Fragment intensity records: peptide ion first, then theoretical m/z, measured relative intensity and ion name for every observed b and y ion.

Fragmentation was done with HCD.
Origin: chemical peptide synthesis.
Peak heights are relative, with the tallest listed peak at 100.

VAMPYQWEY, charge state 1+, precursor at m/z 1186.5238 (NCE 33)
```
885.378; 100% = y6+
171.113; 92% = b2+
302.153; 51% = b3+
497.203; 50% = y3+
690.328; 38% = b6+
625.262; 37% = y4+
876.407; 36% = b7+
399.206; 31% = b4+
1016.418; 30% = y7+
562.269; 29% = b5+
311.124; 29% = y2+
1005.450; 28% = b8+
182.081; 17% = y1+
788.325; 16% = y5+
```

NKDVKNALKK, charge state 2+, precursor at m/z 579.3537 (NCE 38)
```
147.113; 100% = y1+
915.562; 39% = y8+
275.208; 30% = y2+
358.172; 25% = b3+
800.535; 23% = y7+
701.467; 19% = y6+
```

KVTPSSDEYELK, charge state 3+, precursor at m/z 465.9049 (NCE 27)
```
552.303; 100% = y4+
329.218; 64% = b3+
681.345; 64% = y5+
796.372; 58% = y6+
260.197; 49% = y2+
883.404; 36% = y7+
715.362; 31% = b7+
147.113; 31% = y1+
513.303; 28% = b5+
389.239; 26% = y3+
442.206; 16% = y7++
426.271; 15% = b4+
534.248; 13% = y9++
600.335; 13% = b6+
844.405; 11% = b8+
276.655; 10% = y4++
228.171; 9% = b2+
970.436; 7% = y8+
398.690; 5% = y6++
257.155; 4% = b5++
1136.511; 2% = b10+
584.772; 2% = y10++
1007.468; 2% = b9+
213.639; 2% = b4++
341.176; 1% = y5++
422.706; 1% = b8++
```

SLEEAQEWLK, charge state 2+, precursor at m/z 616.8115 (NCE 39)
```
201.123; 100% = b2+
147.113; 55% = y1+
446.276; 55% = y3+
260.197; 50% = y2+
774.414; 34% = y6+
575.319; 32% = y4+
1032.500; 23% = y8+
903.457; 21% = y7+
703.377; 15% = y5+
330.166; 13% = b3+
459.209; 3% = b4+
```

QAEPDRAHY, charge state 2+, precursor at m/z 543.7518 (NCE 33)
```
758.358; 100% = y6+
887.401; 38% = y7+
379.683; 22% = y6++
453.215; 17% = b8++
444.204; 16% = y7++
200.103; 16% = b2+
329.146; 16% = b3+
958.438; 15% = y8+
546.278; 10% = y4+
319.140; 9% = y2+
661.305; 6% = y5+
768.363; 5% = b7+
390.177; 2% = y3+
905.422; 2% = b8+
479.723; 2% = y8++
384.685; 2% = b7++
```

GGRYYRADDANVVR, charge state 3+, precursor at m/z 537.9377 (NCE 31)
```
527.739; 100% = b9++
470.225; 85% = b8++
175.119; 83% = y1+
558.336; 56% = y5+
669.813; 51% = b12++
620.279; 50% = b11++
673.363; 46% = y6+
719.347; 38% = b13++
671.331; 33% = y11++
487.299; 19% = y4+
589.799; 16% = y10++
377.193; 11% = b6++
563.257; 11% = b10++
859.427; 10% = y8+
274.187; 8% = y2+
597.278; 8% = b5+
373.256; 7% = y3+
271.151; 6% = b3+
508.268; 5% = y9++
115.050; 3% = b2+
```

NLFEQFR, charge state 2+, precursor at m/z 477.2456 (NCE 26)
```
726.357; 100% = y5+
579.289; 32% = y4+
228.134; 18% = b2+
450.246; 10% = y3+
375.203; 6% = b3+
175.119; 5% = y1+
363.682; 4% = y5++
322.187; 4% = y2+
839.441; 2% = y6+
420.224; 2% = y6++
```

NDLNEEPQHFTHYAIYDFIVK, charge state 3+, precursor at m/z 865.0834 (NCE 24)
```
939.981; 100% = y15++
1126.045; 81% = y18++
230.077; 56% = b2+
343.161; 46% = b3+
1069.023; 37% = y17++
1004.502; 34% = y16++
827.425; 29% = y13++
1044.458; 20% = b17++
968.545; 19% = y8+
1117.993; 18% = b18++
506.334; 18% = y4+
246.181; 18% = y2+
731.821; 17% = b12++
813.353; 16% = b13++
1182.587; 16% = y19++
586.247; 16% = b5+
457.204; 14% = b4+
848.871; 14% = b14++
147.113; 12% = y1+
715.289; 12% = b6+
897.508; 11% = y7+
1131.609; 11% = y9+
758.895; 11% = y12++
1174.535; 10% = b19++
905.413; 10% = b15++
784.424; 9% = y6+
634.837; 8% = y10++
1268.667; 5% = y10+
1369.715; 3% = y11+
1325.576; 3% = b11+
359.265; 3% = y3+
621.361; 3% = y5+
1224.069; 2% = b20++
1077.460; 2% = b9+
1240.100; 2% = y20++
1516.783; 2% = y12+
891.454; 2% = y14++
685.361; 2% = y11++
566.308; 2% = y9++
```

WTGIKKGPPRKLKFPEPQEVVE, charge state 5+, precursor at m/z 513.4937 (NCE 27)
```
740.435; 100% = y19+++
740.088; 85% = b19+++
148.060; 55% = y1+
773.111; 48% = b20+++
697.074; 15% = b18+++
247.129; 15% = y2+
622.037; 3% = b16+++
288.134; 2% = b2+
932.551; 1% = b16++
654.388; 1% = b17+++
714.430; 1% = b6+
586.335; 1% = b5+
345.156; 1% = b3+
458.240; 1% = b4+
```

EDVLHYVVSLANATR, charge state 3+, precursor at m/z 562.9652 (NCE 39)
```
532.284; 100% = y5+
461.247; 63% = y4+
732.400; 47% = y7+
757.352; 24% = b6+
645.368; 23% = y6+
594.288; 22% = b5+
175.119; 21% = y1+
347.204; 19% = y3+
856.420; 15% = b7+
831.468; 12% = y8+
276.167; 10% = y2+
245.077; 6% = b2+
344.145; 5% = b3+
955.488; 4% = b8+
930.537; 4% = y9+
1093.600; 4% = y10+
1042.520; 3% = b9+
457.229; 3% = b4+
379.179; 2% = b6++
615.833; 2% = y11++
428.714; 1% = b7++
323.188; 1% = y6++
231.127; 1% = y4++
521.764; 1% = b9++
266.646; 1% = y5++
297.648; 1% = b5++
672.375; 1% = y12++
```

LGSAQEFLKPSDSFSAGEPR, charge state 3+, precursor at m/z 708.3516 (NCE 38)
```
1149.517; 100% = y11+
272.172; 67% = y2+
616.305; 38% = y6+
171.113; 32% = b2+
850.405; 28% = y8+
175.119; 19% = y1+
258.145; 18% = b3+
529.273; 17% = y5+
458.236; 15% = y4+
763.373; 12% = y7+
1052.464; 12% = y10+
1277.612; 11% = y12+
965.432; 8% = y9+
639.310; 7% = y12++
329.182; 6% = b4+
457.241; 5% = b5+
1390.696; 4% = y13+
401.214; 3% = y3+
```

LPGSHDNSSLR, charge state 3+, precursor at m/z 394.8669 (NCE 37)
```
691.337; 100% = y6+
576.310; 68% = y5+
414.702; 66% = y7++
175.119; 62% = y1+
462.267; 34% = y4+
486.728; 30% = y9++
375.235; 22% = y3+
972.449; 20% = y9+
458.218; 17% = y8++
828.396; 15% = y7+
535.255; 11% = y10++
288.203; 10% = y2+
915.428; 8% = y8+
211.144; 2% = b2+
```